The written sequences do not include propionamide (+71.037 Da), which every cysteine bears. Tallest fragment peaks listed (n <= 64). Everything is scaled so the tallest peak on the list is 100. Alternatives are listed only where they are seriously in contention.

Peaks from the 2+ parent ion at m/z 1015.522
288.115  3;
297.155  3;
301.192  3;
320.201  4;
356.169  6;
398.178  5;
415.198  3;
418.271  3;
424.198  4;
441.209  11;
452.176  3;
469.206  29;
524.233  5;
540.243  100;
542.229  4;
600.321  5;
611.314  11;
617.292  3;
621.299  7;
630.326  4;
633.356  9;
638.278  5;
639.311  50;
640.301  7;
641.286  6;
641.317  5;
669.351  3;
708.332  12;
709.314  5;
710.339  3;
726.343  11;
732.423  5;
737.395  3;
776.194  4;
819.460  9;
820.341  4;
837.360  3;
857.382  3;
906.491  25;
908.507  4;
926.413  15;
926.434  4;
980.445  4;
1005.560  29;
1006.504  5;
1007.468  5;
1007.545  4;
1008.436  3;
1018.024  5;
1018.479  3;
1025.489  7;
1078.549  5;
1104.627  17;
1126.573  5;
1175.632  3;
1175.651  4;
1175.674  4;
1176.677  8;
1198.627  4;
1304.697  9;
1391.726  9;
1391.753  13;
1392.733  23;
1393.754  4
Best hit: (+26.02)-EQANAVSEAVVSSVNTVATK [fairly confident]
Share of listed intensity explained: 68%
Bonds covered: 12 of 19
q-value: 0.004
From protein: Gamma-synuclein (SNCG, O76070)
Taxon: Homo sapiens
Peak assignments: 540.243 = b5, 639.311 = b6, 469.206 = b4, 1005.560 = y10, 906.491 = y9, 1104.627 = y11, 926.413 = b9, 708.332 = b7-18, 611.314 = a6, 441.209 = a4, 726.343 = b7, 819.460 = y8, 1304.697 = y13, 633.356 = y6, 1391.726 = y14, 621.299 = b6-18, 1025.489 = b10, 1006.504 = p-18^2+, 709.314 = b7-17, 732.423 = y7, 1007.468 = b10-18, 1175.674 = y12, 737.395 = y15-17^2+, 301.192 = y3-18, 452.176 = b4-17, 418.271 = y4

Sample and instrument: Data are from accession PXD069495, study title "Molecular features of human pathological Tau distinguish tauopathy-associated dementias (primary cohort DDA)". The sample material stems from Homo sapiens. Conditions of this sample: material: cerebral cortex; clinical group: chronic traumatic encephalopathy; extract: sarkosyl-insoluble fraction. Protein cleavage by trypsin. Instrument = timsTOF Pro.